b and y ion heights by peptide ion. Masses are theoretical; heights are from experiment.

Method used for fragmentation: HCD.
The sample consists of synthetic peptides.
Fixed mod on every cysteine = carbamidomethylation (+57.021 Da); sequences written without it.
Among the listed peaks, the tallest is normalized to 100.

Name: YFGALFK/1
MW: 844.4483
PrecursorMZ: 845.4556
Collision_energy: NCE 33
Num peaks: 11
147.113 24 y1
294.181 67 y2
311.139 32 b2
368.160 100 b3
407.265 45 y3
439.198 84 b4
478.302 15 y4
535.324 46 y5
552.282 27 b5
682.392 20 y6
699.350 7 b6

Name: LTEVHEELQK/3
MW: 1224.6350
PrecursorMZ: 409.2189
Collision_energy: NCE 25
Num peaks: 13
147.113 10 y1
215.139 8 b2
275.171 3 y2
388.255 3 y3
392.203 25 y6^2+
441.738 25 y7^2+
506.259 22 y8^2+
517.298 4 y4
556.783 100 y9^2+
646.341 8 y5
783.400 10 y6
838.394 3 b7
882.468 4 y7

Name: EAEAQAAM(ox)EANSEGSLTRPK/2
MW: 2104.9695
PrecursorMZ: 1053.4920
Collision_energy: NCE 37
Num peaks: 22
147.113 5 y1
201.087 100 b2
244.166 21 y2
330.130 55 b3
400.267 15 y3
401.167 31 b4
501.314 20 y4
529.225 21 b5
600.262 19 b6
614.398 13 y5
671.299 12 b7
701.430 13 y6
758.452 76 y7
789.383 5 y15^2+
887.495 26 y8
974.527 54 y9
1088.569 65 y10
1159.607 78 y11
1288.649 59 y12
1435.685 14 y13
1506.722 15 y14
1577.759 14 y15

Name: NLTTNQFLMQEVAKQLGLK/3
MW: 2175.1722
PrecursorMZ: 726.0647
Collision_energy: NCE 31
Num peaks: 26
147.113 11 y1
228.134 44 b2
260.197 6 y2
317.218 19 y3
329.182 11 b3
430.302 9 y4
557.335 1 y10^2+
558.361 10 y5
622.855 11 y11^2+
672.331 3 b6
679.397 21 y12^2+
686.456 11 y6
752.931 26 y13^2+
757.493 20 y7
816.961 14 y14^2+
873.982 30 y15^2+
924.506 43 y16^2+
930.488 1 b16^2+
975.030 100 y17^2+
985.604 19 y9
1015.541 1 b18^2+
1113.663 19 y10
1244.703 21 y11
1357.787 11 y12
1504.856 6 y13
1632.914 1 y14

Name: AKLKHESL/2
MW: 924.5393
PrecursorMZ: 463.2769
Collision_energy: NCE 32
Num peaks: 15
110.071 17 imm. H
132.102 27 y1
200.139 50 b2
219.134 43 y2
313.223 19 b3
354.214 12 b6^2+
397.730 50 b7^2+
427.758 24 y7^2+
441.318 9 b4
485.235 74 y4
613.330 47 y5
707.420 17 b6
726.414 100 y6
794.452 13 b7
854.509 10 y7

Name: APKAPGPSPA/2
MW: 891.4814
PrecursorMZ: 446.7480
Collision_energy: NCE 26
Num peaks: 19
169.097 5 b2
187.108 100 y2
274.140 4 y3
297.192 5 b3
310.182 3 b7^2+
353.698 6 b8^2+
368.229 14 b4
371.193 1 y4
402.224 9 b9^2+
411.229 44 y9^2+
428.214 2 y5
465.282 1 b5
522.303 6 b6
525.267 10 y6
596.304 5 y7
619.356 2 b7
706.388 54 b8
724.399 16 y8
821.452 6 y9

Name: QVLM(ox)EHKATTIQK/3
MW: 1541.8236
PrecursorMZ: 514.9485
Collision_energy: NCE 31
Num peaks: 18
147.113 32 y1
228.134 11 b2
275.171 16 y2
388.255 3 y3
395.245 13 y7^2+
463.775 29 y8^2+
489.303 11 y4
528.296 16 y9^2+
590.351 16 y5
601.814 47 y10^2+
634.837 8 b11^2+
658.356 100 y11^2+
661.388 45 y6
698.866 3 b12^2+
707.890 13 y12^2+
789.483 16 y7
926.542 5 y8
1055.584 3 y9

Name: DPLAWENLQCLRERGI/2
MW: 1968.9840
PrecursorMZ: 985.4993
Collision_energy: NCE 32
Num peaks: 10
213.087 1 b2
326.171 3 b3
345.224 2 y3
397.208 3 b4
629.838 4 y10^2+
822.917 2 y13^2+
879.459 1 y14^2+
891.441 2 b14^2+
919.952 4 b15^2+
927.986 100 y15^2+

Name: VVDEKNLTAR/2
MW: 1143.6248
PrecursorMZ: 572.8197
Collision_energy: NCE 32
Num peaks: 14
175.119 16 y1
199.144 16 b2
314.171 16 b3
347.204 9 y3
351.716 6 y6^2+
416.238 19 y7^2+
460.288 9 y4
473.751 38 y8^2+
523.285 44 y9^2+
574.331 44 y5
702.426 28 y6
831.468 22 y7
946.495 100 y8
1045.564 6 y9

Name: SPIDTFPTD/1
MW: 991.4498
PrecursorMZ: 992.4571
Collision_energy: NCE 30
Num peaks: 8
185.092 17 b2
235.092 9 y2
298.176 20 b3
332.145 100 y3
413.203 46 b4
479.214 37 y4
514.251 60 b5
661.319 31 b6

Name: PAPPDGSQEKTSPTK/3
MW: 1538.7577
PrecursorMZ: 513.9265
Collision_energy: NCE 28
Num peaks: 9
147.113 2 y1
169.097 20 b2
531.775 5 y10^2+
533.293 2 y5
589.288 2 y11^2+
622.283 2 b7
637.815 28 y12^2+
686.341 100 y13^2+
721.860 8 y14^2+

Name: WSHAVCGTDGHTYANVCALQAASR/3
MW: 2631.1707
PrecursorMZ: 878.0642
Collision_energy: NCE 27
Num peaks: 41
175.119 8 y1
262.151 10 y2
333.188 8 y3
404.225 17 y4
411.178 38 b3
482.215 38 b4
532.284 23 y5
581.283 40 b5
604.749 27 b11^2+
645.368 21 y6
655.273 38 b12^2+
716.405 27 y7
736.804 27 b13^2+
741.314 12 b6
772.323 42 b14^2+
798.335 6 b7
809.891 29 y15^2+
829.344 48 b15^2+
867.405 10 y16^2+
876.436 100 y8
899.383 4 b8
917.929 4 y17^2+
946.439 27 y18^2+
958.894 10 b17^2+
975.504 33 y9
994.412 15 b18^2+
1014.410 15 b9
1026.455 65 y19^2+
1050.954 8 b19^2+
1071.431 4 b10
1075.989 58 y20^2+
1089.547 50 y10
1111.507 75 y21^2+
1114.984 4 b20^2+
1150.502 6 b21^2+
1160.584 50 y11
1180.037 17 y22^2+
1208.490 6 b11
1223.553 6 y23^2+
1323.647 38 y12
1424.695 27 y13